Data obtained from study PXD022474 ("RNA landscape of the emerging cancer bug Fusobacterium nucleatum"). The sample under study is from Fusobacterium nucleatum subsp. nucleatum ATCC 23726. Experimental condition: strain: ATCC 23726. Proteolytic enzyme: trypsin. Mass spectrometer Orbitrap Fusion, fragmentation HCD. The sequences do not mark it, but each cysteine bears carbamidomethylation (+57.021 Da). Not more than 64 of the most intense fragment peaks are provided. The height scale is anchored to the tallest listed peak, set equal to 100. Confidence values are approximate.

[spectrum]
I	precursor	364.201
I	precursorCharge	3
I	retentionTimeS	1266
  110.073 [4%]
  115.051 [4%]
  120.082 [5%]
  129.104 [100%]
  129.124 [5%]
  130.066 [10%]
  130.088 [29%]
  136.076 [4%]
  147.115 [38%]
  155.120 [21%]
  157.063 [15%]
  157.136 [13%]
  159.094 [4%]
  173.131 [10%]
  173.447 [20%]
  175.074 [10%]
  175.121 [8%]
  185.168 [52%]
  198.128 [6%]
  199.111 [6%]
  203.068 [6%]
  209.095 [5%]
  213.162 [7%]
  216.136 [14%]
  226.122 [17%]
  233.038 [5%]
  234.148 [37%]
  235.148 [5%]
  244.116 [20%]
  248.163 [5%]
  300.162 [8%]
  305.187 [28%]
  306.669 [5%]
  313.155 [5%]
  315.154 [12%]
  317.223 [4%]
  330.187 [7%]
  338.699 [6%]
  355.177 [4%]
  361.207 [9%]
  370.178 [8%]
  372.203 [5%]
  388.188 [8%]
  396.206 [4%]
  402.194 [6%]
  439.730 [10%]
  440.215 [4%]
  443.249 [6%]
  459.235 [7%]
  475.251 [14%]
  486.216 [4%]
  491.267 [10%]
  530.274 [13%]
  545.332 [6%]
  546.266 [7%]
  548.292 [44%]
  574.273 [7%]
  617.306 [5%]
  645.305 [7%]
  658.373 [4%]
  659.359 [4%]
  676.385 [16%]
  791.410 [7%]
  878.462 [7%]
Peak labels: y1 +K = 147.115 | y2 +S = 234.148 | y3 +A = 305.187 | y4 +W = 491.267 | y5 +G = 548.292 | y6 +K = 676.385 | y6(2+) = 338.699 | y7 +D = 791.410 | y7(2+) = 396.206 | y8 +S = 878.462 | y8(2+) = 439.730 | b2 +VL = 213.162 | y1-H2O = 129.104 | y1-NH3 = 130.088 | y2-H2O = 216.136 | y5-H2O = 530.274 | y6-H2O = 658.373 | y6-NH3 = 659.359 | y6-NH3(2+) = 330.187 | a2 = 185.168 | internal SD-CO = 175.074 | internal SD = 203.068 | internal SDKG = 388.188 | internal KGWA = 443.249 | immonium W = 159.094
Suggested sequence: VLSDKGWASK (prob. 99%)
Modifications: none | Molecular formula: C49H79N13O15 | Theoretical neutral mass: 1089.5819 Da | Bond coverage: 8 of 9 | Protein: Elongation factor Tu (tuf, Q8R603) | Location: 35-44 | Neutral mass: 1089.581 Da | Order taken from the database: V1-L2